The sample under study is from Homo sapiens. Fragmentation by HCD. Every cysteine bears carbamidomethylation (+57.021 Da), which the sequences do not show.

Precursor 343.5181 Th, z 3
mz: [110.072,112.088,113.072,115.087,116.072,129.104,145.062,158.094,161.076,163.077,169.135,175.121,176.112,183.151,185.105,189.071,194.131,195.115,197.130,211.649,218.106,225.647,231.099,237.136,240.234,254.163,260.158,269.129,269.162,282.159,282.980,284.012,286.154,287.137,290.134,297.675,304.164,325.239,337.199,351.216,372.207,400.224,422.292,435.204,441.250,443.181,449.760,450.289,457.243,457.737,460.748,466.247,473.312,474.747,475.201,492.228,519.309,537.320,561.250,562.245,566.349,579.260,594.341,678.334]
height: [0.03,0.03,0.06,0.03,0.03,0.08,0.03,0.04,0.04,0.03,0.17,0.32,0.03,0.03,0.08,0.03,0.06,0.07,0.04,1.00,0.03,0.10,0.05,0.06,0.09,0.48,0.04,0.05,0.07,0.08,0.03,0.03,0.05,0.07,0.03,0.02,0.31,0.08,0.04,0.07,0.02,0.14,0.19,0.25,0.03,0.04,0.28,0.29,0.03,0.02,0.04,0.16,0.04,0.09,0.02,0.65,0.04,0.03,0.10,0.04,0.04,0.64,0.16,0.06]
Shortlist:
#1 PRPVSGMER: confident
Chemical formula: C42H73N15O13S | Precursor error: +8.9 ppm | Cleavages seen: 8 of 8 | From protein: Casein kinase I isoform delta (CSNK1D, P48730) | Location: 357-365 | Residues whose order the peaks leave open: none
Peak assignments: 112.088 = imm. R-NH3, 145.062 = internal SG, 158.094 = y1-NH3, 161.076 = internal GM-CO, 169.135 = internal PV-CO, 175.121 = y1, 176.112 = b3 2+, 189.071 = internal GM, 197.130 = internal PV, 218.106 = y3 2+, 225.647 = b4 2+, 237.136 = b2-NH3, 254.163 = b2, 260.158 = b5-H2O 2+, 269.162 = b5 2+, 286.154 = y2-H2O, 287.137 = y2-NH3, 290.134 = y5 2+, 297.675 = b6 2+, 304.164 = y2, 351.216 = b3, 422.292 = a4, 435.204 = y3, 450.289 = b4, 457.243 = y8-H2O 2+, 457.737 = y8-NH3 2+, 466.247 = y8 2+, 475.201 = y4-NH3, 492.228 = y4, 519.309 = b5-H2O, 537.320 = b5, 561.250 = y5-H2O, 566.349 = a6, 579.260 = y5, 594.341 = b6, 678.334 = y6